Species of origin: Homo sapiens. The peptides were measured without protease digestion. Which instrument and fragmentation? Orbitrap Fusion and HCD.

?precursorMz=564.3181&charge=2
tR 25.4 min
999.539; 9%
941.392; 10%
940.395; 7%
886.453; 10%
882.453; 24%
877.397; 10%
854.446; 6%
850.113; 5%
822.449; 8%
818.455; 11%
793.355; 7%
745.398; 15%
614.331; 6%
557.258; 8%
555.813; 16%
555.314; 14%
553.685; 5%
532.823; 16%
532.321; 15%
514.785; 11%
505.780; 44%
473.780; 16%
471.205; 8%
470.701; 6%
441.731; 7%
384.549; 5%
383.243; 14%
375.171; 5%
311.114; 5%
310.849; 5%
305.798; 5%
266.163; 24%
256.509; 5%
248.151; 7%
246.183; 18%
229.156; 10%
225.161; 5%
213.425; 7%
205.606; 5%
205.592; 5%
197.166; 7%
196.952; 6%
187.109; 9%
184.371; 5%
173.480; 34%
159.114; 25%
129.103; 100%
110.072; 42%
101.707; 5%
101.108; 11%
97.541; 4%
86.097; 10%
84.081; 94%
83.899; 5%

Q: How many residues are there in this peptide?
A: It has 9 residues.

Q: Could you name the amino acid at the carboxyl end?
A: Valine, i.e. V.

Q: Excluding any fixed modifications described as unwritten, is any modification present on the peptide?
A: Yes, specifically oxidation on M3.

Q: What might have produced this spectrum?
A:
- KLM[+15.9949]NLEHKV, near certain

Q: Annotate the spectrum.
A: 84.081 is imm K-17, 86.097 is imm L/I, 101.108 is a1, 110.072 is imm H, 225.161 is b2-17, 229.156 is y2-17, 246.183 is y2, 375.171 is int(LM[+15.9949]N), 383.243 is y3, 441.731 is b7^2+, 505.780 is b8^2+, 532.321 is prec-64^2+, 532.823 is prec-64^2+ M+1, 555.314 is prec-18^2+, 555.813 is prec-17^2+, 745.398 is b6, 818.455 is b7-64, 822.449 is y7-64, 882.453 is b7, 886.453 is y7, 999.539 is y8

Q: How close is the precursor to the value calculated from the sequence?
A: The error is +4.2 ppm, given a calculated m/z of 564.3157.

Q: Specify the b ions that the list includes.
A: b6, b7 and b8.

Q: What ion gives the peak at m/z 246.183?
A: The signal at m/z 246.183 is annotated y2: the last 2 residues (KV), charge 1+.

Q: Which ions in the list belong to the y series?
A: y2, y3, y7 and y8.